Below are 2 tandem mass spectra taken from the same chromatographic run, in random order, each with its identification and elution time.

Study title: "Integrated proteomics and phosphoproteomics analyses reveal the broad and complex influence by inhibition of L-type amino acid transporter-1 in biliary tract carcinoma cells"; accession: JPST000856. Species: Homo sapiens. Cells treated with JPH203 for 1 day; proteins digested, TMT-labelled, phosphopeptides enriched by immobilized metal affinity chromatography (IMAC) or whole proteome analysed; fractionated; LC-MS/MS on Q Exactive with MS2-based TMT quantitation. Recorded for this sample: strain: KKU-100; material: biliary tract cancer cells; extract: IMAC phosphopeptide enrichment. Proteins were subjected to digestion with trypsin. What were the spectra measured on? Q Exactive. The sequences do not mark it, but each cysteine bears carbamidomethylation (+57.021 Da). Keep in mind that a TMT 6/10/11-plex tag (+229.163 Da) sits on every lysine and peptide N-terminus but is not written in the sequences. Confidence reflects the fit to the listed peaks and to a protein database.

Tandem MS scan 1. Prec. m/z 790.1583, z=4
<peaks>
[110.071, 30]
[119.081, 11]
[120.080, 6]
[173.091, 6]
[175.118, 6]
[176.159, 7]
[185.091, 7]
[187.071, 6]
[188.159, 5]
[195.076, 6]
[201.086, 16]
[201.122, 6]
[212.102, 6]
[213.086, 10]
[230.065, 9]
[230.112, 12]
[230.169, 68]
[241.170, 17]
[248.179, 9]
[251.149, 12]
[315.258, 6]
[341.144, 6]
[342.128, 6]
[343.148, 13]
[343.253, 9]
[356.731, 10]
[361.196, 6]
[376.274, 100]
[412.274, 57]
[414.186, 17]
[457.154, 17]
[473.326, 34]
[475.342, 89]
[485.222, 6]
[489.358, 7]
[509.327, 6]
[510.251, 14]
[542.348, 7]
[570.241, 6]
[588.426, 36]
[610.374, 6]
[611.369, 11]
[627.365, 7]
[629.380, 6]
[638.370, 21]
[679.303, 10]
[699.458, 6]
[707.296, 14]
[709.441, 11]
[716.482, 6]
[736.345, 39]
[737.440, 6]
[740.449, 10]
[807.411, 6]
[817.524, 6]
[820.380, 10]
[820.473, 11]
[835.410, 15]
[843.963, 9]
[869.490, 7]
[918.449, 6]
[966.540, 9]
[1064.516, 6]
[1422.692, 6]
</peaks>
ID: LS[Phospho]PEVTQPDEDLHLQAEETQLVK (0.99)
Assigned peaks: 376.274 -> y1; 475.342 -> y2; 588.426 -> y3; 716.482 -> y4; 817.524 -> y5; 343.253 -> b1; 510.251 -> b2; 736.345 -> b4; 835.410 -> b5; 1064.516 -> b7; 699.458 -> y4-17; 412.274 -> b2-98; 509.327 -> b3-98; 638.370 -> b4-98; 737.440 -> b5-98; 918.449 -> b6-18; 966.540 -> b7-98; 1422.692 -> b11-98; 315.258 -> a1; 173.091 -> internal-AE-28; 185.091 -> internal-PD-28; 201.086 -> internal-AE; 201.122 -> internal-VT; 212.102 -> internal-TQ-18; 213.086 -> internal-PD; 230.112 -> internal-TQ; 251.149 -> internal-LH; 341.144 -> internal-QPD; 342.128 -> internal-PDE; 457.154 -> internal-PDED; 570.241 -> internal-PDEDL; 707.296 -> internal-PDEDLH; 110.071 -> imm H; 230.169 -> intact tag
RT (min): 80.4

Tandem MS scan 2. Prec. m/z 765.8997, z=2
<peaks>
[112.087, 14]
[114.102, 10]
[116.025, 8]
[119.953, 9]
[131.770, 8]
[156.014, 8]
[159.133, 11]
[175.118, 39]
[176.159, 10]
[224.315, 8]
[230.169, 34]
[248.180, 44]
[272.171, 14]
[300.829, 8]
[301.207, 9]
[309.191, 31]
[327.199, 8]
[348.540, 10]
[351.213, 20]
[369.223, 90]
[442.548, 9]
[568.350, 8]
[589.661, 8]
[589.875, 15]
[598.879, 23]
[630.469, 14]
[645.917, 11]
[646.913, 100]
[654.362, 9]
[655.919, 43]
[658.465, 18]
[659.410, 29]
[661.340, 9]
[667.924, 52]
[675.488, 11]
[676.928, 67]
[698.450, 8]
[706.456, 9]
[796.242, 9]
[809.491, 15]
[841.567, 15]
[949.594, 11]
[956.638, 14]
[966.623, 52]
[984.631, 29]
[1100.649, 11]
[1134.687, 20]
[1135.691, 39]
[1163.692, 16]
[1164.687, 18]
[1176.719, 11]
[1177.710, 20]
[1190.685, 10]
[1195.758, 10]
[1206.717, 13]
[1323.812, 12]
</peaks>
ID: AKS[Phospho]RT[Phospho]PPR (0.99)
Assigned peaks: 175.118 -> y1; 272.171 -> y2; 369.223 -> y3; 301.207 -> b1; 658.465 -> b2; 351.213 -> y3-18; 630.469 -> a2; 112.087 -> imm R-17; 230.169 -> intact tag
RT (min): 30.7